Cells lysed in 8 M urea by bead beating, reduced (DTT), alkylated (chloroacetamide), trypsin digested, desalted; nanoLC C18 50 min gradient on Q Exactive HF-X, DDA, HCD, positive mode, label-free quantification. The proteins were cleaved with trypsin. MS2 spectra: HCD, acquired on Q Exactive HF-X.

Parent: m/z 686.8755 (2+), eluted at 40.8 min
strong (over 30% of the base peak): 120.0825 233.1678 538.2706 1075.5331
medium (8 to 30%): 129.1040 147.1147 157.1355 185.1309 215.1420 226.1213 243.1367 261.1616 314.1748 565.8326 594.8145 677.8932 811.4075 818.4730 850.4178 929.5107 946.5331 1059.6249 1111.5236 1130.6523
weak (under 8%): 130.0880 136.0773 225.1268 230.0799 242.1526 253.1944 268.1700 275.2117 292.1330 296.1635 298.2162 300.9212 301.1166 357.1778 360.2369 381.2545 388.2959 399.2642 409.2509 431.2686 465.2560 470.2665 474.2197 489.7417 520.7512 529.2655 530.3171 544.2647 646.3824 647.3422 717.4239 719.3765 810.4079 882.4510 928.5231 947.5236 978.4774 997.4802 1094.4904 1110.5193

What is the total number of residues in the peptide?
Residue count: 12.

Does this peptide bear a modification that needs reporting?
No, nothing to report.

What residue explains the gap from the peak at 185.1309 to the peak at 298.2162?
The peaks are 113.0853 apart, matching leucine or isoleucine (L/I) with residue mass 113.0841.

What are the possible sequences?
LAIPQMTEEGRK - very high, 99%

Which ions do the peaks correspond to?
y1-H2O+ (129.1040), y1-NH3+ (130.0880), y1+ (147.1147), a2+ (157.1355), b2+ (185.1309), b3+ (298.2162), y3+ (360.2369), y8++ (489.7417), y9-H2O++ (529.2655), y9++ (538.2706), y10++ (594.8145), y6+ (719.3765), y7+ (850.4178), y8+ (978.4774), y9+ (1075.5331)
Apparently also in the isolation window: ELAIQTAEELKK, charge 2, m/z 686.90; its peaks: b2+ (243.1367), y2+ (275.2117), b3+ (314.1748), y3+ (388.2959), y5+ (646.3824), y6+ (717.4239), y7+ (818.4730), y8+ (946.5331), y10+ (1130.6523)